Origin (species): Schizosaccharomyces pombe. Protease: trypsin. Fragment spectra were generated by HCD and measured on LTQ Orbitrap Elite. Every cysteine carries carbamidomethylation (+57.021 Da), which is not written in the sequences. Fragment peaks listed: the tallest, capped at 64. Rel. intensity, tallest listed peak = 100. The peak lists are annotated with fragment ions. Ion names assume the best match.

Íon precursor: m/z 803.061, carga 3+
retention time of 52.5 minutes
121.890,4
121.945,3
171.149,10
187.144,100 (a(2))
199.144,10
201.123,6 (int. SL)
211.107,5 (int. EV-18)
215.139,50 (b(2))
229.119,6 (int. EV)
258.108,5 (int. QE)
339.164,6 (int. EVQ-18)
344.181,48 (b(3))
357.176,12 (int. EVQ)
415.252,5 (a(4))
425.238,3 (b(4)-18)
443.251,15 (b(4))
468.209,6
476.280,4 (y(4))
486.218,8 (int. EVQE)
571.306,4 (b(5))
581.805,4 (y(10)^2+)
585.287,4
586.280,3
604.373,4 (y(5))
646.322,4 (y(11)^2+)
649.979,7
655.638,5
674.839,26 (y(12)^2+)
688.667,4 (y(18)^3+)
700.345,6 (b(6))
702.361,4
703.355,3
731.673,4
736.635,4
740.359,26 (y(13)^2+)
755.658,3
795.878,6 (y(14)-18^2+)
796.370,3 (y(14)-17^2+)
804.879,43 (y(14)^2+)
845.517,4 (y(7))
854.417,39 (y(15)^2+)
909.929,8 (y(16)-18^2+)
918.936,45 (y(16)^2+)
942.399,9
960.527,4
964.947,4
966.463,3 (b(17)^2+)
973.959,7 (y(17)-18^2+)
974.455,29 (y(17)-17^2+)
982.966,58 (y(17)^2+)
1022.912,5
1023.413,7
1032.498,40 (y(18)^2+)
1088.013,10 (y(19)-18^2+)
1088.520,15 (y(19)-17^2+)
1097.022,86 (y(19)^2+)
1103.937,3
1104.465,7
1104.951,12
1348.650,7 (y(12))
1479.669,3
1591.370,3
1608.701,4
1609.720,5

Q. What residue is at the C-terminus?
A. Arginine, symbol R.

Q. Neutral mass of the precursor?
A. 2406.161 Da, which is the difference m/z − 1.00728 multiplied by 3.

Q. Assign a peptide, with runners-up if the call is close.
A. TIEVQEVEMGESDDQLKTSLR
Posterior probability: 99%